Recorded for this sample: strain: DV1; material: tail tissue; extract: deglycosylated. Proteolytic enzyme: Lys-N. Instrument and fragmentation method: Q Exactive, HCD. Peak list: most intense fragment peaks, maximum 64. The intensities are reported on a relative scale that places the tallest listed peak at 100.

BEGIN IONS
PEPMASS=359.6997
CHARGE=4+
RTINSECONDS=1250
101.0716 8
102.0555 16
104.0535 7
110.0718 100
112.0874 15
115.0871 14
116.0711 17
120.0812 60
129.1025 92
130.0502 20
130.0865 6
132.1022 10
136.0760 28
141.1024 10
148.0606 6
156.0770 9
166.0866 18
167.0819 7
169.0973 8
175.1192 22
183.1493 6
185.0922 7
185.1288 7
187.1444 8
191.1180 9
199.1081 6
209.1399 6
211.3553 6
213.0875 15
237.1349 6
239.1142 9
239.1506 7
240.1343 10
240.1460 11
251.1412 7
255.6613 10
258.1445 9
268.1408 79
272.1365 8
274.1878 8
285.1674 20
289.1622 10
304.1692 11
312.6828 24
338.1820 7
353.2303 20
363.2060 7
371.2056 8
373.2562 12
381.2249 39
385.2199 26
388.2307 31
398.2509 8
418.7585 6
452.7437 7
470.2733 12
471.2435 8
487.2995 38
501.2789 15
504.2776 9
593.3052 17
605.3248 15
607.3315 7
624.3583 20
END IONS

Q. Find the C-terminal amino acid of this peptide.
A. N, asparagine.

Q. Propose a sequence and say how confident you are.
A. QRLPDTTHVVRN
Confidence in the match: 99%

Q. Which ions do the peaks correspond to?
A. 101.0716 a1 | 110.0718 imm(H) | 112.0874 imm(R-NH3) | 185.0922 internal PD-CO | 191.1180 b3-NH3++ | 209.1399 internal HV-CO | 213.0875 internal PD | 237.1349 internal HV | 239.1142 internal TH | 239.1506 b4-H2O++ | 268.1408 b2-NH3 | 272.1365 y2-NH3 | 285.1674 b2 | 289.1622 y2 | 304.1692 y5-NH3++ | 312.6828 y5++ | 338.1820 internal THV | 363.2060 y6++ | 371.2056 y3-NH3 | 381.2249 b3-NH3 | 388.2307 y3 | 398.2509 b3 | 470.2733 y4-NH3 | 471.2435 y8++ | 487.2995 y4 | 593.3052 b5-NH3 | 607.3315 y5-NH3 | 624.3583 y5

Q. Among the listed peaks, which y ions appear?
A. y2, y3, y4, y5, y6 and y8.

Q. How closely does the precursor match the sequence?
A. The error is +0.4 ppm relative to the theoretical m/z of 359.6996.